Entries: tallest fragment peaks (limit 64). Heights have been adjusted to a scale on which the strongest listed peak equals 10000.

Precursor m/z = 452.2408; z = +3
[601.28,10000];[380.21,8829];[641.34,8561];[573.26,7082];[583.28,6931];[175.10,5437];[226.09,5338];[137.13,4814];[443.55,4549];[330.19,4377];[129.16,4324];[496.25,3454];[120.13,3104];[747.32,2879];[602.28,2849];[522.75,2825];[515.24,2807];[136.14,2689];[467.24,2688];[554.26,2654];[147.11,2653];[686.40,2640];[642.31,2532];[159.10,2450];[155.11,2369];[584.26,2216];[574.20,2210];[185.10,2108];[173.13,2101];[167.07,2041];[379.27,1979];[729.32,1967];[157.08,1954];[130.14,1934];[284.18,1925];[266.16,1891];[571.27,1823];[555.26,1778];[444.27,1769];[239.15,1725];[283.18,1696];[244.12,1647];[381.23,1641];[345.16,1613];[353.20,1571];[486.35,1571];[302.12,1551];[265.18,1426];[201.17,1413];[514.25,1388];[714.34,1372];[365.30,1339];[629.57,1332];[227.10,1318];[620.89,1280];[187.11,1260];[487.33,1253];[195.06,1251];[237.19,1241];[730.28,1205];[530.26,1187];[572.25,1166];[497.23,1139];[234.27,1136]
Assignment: R[Label:13C(6)15N(4)]YPSSISSSPQK[Label:13C(6)15N(2)]
Certainty: almost certain, 99%
Modified residues: a heavy SILAC label on R1 and a heavy SILAC label on K12; Formula: C45[13C]12H93N11[15N]6O20; Matched intensity: 44%; Bonds covered: 9 of 11; Protein: Ubiquitin-associated protein 2-like (UBAP2L, Q14157); Residues: 601-612; Protein's organism: Homo sapiens; Order not shown by the fragments: R1-Y2, P3-S4
Peaks accounted for: b5 at 601.28; y3 at 380.21; y6 at 641.34; b5-H2O at 583.28; y1-H2O at 137.13; b2 at 330.19; b4-H2O at 496.25; b5 isotope at 602.28; immonium Y at 136.14; y4 at 467.24; y5 at 554.26; y6 isotope at 642.31; y1 at 155.11; y2-NH3 at 266.16; y2 at 283.18; y3 isotope at 381.23; a2 at 302.12; y2-H2O at 265.18; b4 at 514.25; b6 at 714.34; y4++ at 234.27

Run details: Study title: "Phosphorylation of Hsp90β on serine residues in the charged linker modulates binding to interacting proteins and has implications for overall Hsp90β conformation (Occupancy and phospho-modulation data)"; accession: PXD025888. This sample is of Homo sapiens origin. Hsp90β immunopurified, SDS-PAGE, trypsin/LysC digestion, SILAC heavy reference mixed 1:1; or miST digestion with TiO2 phosphopeptide enrichment. Orbitrap Fusion, nanoLC C18, PRM or DDA. Analysis was carried out on Orbitrap Fusion. Fragment tolerance: 0.5 m/z.